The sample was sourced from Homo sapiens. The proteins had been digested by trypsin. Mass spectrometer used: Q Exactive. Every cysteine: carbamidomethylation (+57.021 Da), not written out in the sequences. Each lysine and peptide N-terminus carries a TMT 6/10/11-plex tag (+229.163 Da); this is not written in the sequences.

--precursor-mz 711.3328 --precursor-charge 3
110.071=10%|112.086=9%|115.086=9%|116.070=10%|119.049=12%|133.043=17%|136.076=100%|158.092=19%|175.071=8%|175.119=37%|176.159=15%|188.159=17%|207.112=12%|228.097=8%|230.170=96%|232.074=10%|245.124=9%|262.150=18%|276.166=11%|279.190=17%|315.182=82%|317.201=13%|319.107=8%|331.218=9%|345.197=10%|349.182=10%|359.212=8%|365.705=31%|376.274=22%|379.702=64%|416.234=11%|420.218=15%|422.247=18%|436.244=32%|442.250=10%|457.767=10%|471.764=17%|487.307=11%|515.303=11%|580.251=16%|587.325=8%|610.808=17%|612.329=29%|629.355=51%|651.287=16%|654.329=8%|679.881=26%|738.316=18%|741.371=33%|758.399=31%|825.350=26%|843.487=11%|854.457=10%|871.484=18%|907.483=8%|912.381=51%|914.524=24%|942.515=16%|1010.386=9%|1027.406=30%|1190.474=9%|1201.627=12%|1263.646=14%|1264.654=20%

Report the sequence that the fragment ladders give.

The neutral mass is 2130.977 Da for the 3+ precursor at m/z 711.3328.

Beginning at water plus a proton (19.018), read the y ions from the C-terminus:
y1 175.119: +156.101 = R
y2 262.150: +87.031 = S
y3 349.182: +87.032 = S
y4 420.218: +71.036 = A
y5 580.251: +160.033 = C(+57.02)
y6 651.287: +71.036 = A
y7 738.316: +87.029 = S
y8 825.350: +87.034 = S
y9 912.381: +87.031 = S
y10 1027.406: +115.025 = possibly D
y11 1190.474: +163.068 = Y
Between the last y ion and the whole peptide (MH+): 941.51 = a gap, left open

b-ion series, N-terminus onward, starting at 1.007 (a proton):
b(n) 629.355: +628.348 = a gap, left open
b(n) 758.399: +129.044 = E
b(n) 871.484: +113.085 = L/I
b(n) 942.515: +71.031 = A

Putting the steps together: (628.348 Da)ELAY(115.025 Da)SSSACASSR. This is not a full sequence. Each L may be isoleucine.

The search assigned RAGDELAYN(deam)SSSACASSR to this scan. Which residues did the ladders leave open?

- (tmt)-RAGD: calculated 628.350, observed 628.348
- N(deam): calculated 115.027, observed 115.025
Whole peptide: calculated 2130.980 Da, measured 2130.977.

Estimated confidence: 99%
Identified fragments: [(112.086, "Imm-R-NH3"), (133.043, "Imm-C(cam)"), (136.076, "Imm-Y"), (158.092, "y1-NH3"), (175.071, "internal-SS"), (175.119, "y1"), (230.170, "whole tag"), (232.074, "internal-AC"), (245.124, "y2-NH3"), (262.150, "y2"), (315.182, "b4²⁺"), (319.107, "internal-SAC"), (349.182, "y3"), (379.702, "b5²⁺"), (420.218, "y4"), (436.244, "b6²⁺"), (471.764, "b7²⁺"), (580.251, "y5"), (610.808, "b9²⁺"), (612.329, "b4-NH3"), (629.355, "b4"), (651.287, "y6"), (654.329, "b10²⁺"), (738.316, "y7"), (758.399, "b5"), (825.350, "y8"), (843.487, "a6"), (854.457, "b6-NH3"), (871.484, "b6"), (912.381, "y9"), (914.524, "a7"), (942.515, "b7"), (1010.386, "y10-NH3"), (1027.406, "y10"), (1190.474, "y11")]